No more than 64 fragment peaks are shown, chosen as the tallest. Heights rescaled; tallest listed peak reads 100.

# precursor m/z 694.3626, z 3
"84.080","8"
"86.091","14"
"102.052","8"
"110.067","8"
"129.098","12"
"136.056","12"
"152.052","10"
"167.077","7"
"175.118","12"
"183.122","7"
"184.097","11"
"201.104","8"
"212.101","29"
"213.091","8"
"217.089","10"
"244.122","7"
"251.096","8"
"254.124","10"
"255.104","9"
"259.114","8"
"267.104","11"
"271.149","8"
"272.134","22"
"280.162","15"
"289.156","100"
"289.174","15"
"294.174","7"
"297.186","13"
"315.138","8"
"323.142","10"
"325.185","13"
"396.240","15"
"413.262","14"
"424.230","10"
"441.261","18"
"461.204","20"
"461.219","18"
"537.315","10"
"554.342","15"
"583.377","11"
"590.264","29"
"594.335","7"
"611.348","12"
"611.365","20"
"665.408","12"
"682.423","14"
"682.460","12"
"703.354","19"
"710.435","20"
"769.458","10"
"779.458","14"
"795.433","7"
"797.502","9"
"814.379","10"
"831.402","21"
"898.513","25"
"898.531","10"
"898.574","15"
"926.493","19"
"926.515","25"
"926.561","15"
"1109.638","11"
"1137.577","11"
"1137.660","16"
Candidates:
#1 RANVLGVSEPNIQIEGNN(+0.98)R: likely, 70%
#2 RANVLGVSEPNIQIEGN(+0.98)NR: unlikely, 25%
The doubt is over which residue is modified.
Source protein: Protein translocase subunit SecDF (secDF, O32047)
Protein positions: 71-89
Peak assignments for the leading candidate: 175.118 -> y1, 297.186 -> b6-H2O 2+, 413.262 -> a4, 424.230 -> b4-NH3, 441.261 -> b4, 461.204 -> y4, 537.315 -> b5-NH3, 554.342 -> b5, 590.264 -> y5, 594.335 -> b6-NH3, 611.365 -> b6, 703.354 -> y6, 710.435 -> b7, 779.458 -> b8-H2O, 814.379 -> y7-NH3, 831.402 -> y7, 898.513 -> a9, 926.493 -> y8-H2O, 926.515 -> b9, 1137.577 -> y10-H2O

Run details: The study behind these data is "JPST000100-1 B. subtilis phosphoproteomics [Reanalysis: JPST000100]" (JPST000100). The origin of the sample is Bacillus subtilis. Sample details: extract: phosphopeptide enrichment. Cleaved with trypsin. Acquired on TripleTOF 5600.